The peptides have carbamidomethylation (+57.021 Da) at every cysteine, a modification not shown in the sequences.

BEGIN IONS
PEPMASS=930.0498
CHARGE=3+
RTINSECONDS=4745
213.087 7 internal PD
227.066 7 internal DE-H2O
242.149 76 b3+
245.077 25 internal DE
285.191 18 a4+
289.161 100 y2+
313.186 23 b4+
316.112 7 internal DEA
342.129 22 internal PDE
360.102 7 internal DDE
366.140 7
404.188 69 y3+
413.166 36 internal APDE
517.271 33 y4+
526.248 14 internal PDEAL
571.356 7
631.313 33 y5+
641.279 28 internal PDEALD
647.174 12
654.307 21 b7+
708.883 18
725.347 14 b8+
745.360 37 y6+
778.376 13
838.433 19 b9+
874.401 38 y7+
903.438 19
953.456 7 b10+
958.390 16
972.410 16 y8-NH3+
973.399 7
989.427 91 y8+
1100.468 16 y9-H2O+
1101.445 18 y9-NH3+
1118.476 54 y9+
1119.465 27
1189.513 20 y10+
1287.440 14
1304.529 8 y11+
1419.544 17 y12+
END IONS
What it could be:
1) VAAAPDEALDGDDEDDAEDENNIDNR (prob. 99%)
Molecular formula: C109H166N32O54
Share of listed intensity explained: 86%
Backbone bonds with an ion: 17 of 25
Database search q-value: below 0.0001
Protein match: GON7 subunit of KEOPS complex (GON7, G7MZ17)
Protein positions: 60-85
Species: Macaca mulatta

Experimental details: The study covers Macaca mulatta and Rattus norvegicus. Peptides were produced with trypsin as the protease. Measured on Q Exactive.